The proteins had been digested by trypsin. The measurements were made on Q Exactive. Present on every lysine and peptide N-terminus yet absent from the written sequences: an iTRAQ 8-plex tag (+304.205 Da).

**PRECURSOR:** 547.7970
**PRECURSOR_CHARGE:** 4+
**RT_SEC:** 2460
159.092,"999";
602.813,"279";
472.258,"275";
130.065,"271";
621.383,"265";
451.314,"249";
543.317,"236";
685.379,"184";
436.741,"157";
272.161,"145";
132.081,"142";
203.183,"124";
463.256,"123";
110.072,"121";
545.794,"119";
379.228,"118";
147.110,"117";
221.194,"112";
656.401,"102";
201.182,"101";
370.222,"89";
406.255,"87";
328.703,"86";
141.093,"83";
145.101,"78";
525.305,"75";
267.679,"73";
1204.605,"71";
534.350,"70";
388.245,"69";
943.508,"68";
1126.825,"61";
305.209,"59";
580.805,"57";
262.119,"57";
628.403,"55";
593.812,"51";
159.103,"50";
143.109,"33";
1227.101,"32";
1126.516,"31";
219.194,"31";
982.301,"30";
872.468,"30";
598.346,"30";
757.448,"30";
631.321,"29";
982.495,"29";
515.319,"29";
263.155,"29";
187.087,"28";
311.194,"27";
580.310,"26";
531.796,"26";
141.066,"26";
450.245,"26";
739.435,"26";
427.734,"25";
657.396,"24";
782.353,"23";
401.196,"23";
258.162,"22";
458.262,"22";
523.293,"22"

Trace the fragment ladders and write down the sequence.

The precursor appears at m/z 547.7970 with charge 4+; its neutral mass is 2187.159 Da.

From a start of water plus a proton (19.018), the y ions read from the C-terminal end:
y1 451.314: +432.296 = K(+304.21)
y2 598.346: +147.032 = M(+15.99)
y3 685.379: +87.033 = S
The last y ion falls 1502.79 short of MH+, which corresponds to a stretch that the mass alone does not identify

b ions: N-terminus first, starting mass one proton (1.007):
b1 406.255: +405.248 = T with the terminal +304.21
b2 543.317: +137.062 = H
b3 656.401: +113.084 = L/I
b4 757.448: +101.047 = T
b5 872.468: +115.020 = perhaps D
b6 943.508: +71.040 = A
b8 1204.605: +261.097 = a mass that would fit F + N, or M(+15.99) + N

b 1204.605 plus y 685.379 differs from the neutral mass plus two protons by 299.19 = a stretch that the mass alone does not identify

Putting the steps together: THLT[115.020 Da]A[261.097 Da][299.19 Da]SM(+15.99)K. This is not a full sequence. Mass does not tell L from I, so L stands for either.

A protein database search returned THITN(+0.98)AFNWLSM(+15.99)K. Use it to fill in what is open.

N(+0.98) accounts for the 115.020 gap (calc. 115.027).
FN accounts for the 261.097 gap (calc. 261.111).
WL accounts for the 299.19 gap (calc. 299.163).
The whole peptide comes to 2187.161 Da, against 2187.159 measured.

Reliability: firm, 99%
Matched peaks:
110.072 imm H
159.092 imm W
262.119 internal FN
263.155 b2-H2O++
272.161 b2++
305.209 whole tag
328.703 b3++
370.222 b4-H2O++
379.228 b4++
406.255 b1
427.734 b5-H2O++
436.741 b5++
451.314 y1
463.256 b6-H2O++
472.258 b6++
515.319 a2
525.305 b2-H2O
531.796 precursor-CH4SO++++
534.350 y2-CH4SO
543.317 b2
545.794 b7++
593.812 b8-H2O++
598.346 y2
602.813 b8++
621.383 y3-CH4SO
628.403 a3
656.401 b3
685.379 y3
739.435 b4-H2O
757.448 b4
872.468 b5
943.508 b6
1204.605 b8